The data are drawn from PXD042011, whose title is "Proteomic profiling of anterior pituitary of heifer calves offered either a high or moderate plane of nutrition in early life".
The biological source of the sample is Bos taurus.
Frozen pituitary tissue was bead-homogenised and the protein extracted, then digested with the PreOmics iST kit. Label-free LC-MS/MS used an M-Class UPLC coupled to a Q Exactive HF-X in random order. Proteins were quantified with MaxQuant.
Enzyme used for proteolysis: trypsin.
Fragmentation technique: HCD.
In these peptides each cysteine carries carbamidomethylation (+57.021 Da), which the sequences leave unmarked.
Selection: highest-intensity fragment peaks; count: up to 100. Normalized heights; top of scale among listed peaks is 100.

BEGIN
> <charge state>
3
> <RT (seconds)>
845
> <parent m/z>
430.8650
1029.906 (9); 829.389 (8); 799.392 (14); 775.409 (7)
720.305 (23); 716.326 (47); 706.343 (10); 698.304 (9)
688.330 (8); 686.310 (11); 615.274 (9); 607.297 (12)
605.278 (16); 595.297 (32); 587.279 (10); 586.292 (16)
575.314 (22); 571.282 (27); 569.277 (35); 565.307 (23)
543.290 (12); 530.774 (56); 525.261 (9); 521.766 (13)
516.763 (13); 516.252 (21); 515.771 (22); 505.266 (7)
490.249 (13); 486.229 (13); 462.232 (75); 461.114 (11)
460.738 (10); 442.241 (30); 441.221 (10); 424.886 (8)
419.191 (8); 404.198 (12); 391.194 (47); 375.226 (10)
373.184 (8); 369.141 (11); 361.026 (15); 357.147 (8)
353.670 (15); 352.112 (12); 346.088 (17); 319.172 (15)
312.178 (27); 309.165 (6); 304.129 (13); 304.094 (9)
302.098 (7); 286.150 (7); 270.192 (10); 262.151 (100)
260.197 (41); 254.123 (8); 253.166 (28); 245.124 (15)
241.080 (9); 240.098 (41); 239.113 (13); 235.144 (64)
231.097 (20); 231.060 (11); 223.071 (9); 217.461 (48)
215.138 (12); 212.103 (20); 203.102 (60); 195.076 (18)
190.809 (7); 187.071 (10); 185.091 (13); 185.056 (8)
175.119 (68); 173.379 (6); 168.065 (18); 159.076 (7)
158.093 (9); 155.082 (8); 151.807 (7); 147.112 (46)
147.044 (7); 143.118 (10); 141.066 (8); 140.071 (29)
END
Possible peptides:
1) LRDGEDDDDIK (confident, 99%)
Molecular formula: C51H83N15O24; Mass error: -0.3 ppm; Cleavages seen: 8 of 10; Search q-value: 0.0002; Protein's organism: Bos taurus; Observed mass: 1289.573 Da; Order not fixed by the main ion series: L1-R2, D3-G4
Peaks accounted for: 147.112 [y1], 260.197 [y2], 442.241 [b4], 253.166 [b2-NH3], 571.282 [b5], 720.305 [y6], 605.278 [y5], 490.249 [y4], 543.290 [a5], 686.310 [b6], 375.226 [y3], 270.192 [b2]